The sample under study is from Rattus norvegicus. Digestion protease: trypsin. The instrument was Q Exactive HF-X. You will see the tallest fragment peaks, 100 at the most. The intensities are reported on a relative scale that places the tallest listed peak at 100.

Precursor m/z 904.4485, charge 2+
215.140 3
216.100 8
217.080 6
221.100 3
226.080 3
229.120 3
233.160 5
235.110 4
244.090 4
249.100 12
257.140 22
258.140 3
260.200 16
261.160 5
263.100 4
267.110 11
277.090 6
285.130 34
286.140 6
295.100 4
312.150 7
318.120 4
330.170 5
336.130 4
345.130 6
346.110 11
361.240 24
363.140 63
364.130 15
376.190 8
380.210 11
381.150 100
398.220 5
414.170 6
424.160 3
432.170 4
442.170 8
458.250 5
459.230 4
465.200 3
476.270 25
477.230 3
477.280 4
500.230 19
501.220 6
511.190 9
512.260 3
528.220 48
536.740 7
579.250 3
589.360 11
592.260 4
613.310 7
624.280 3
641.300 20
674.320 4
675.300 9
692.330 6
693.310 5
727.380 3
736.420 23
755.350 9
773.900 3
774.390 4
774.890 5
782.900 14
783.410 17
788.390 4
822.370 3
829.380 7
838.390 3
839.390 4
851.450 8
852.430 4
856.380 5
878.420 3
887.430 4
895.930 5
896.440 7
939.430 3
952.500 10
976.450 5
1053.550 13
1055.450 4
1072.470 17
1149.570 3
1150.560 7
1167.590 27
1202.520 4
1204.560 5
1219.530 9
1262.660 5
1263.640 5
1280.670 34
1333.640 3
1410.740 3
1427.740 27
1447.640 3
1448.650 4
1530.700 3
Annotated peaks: TI internal 215.14; a2 216.10; TD internal 217.08; b2-H2O 226.08; LD internal 229.12; b2 244.09; EH-H2O internal 249.10; y2 260.20; FL internal 261.16; DF internal 263.10; EH internal 267.11; y3 361.24; b3-H2O 363.14; b3-NH3 364.13; b3 381.15; HFL internal 398.22; NTTD internal 432.17; TTDF internal 465.20; y4 476.27; TDFL internal 477.23; b4-NH3 511.19; HFLN internal 512.26; b4 528.22; b9++ 536.74; y5 589.36; a5 613.31; b5-NH3 624.28; b5 641.30; y6 736.42; b6 755.35; y13-H2O++ 773.90; y13-NH3++ 774.39; y13-NH3++ isotope 774.89; y13++ 782.90; b7-H2O 838.39; y7 851.45; b7 856.38; precursor-NH3++ 895.93; b8-H2O 939.43; y8 952.50; y9 1053.55; b9-NH3 1055.45; b9 1072.47; y10-H2O 1149.57; y10-NH3 1150.56; y10 1167.59; b10-NH3 1202.52; b10 1219.53; y11-H2O 1262.66; y11-NH3 1263.64; y11 1280.67; y12-NH3 1410.74; y12 1427.74; b12 1447.64; b12 isotope 1448.65; b13-H2O 1530.70
Leading candidate: NEHFLNTTDFLDTIK 99%
Modifications: none
Calculated mass: 1806.8788 Da
Error: +2.0 ppm
Share of listed intensity explained: 70%
Observed mass: 1806.882 Da
Specificity: one end was not made by the enzyme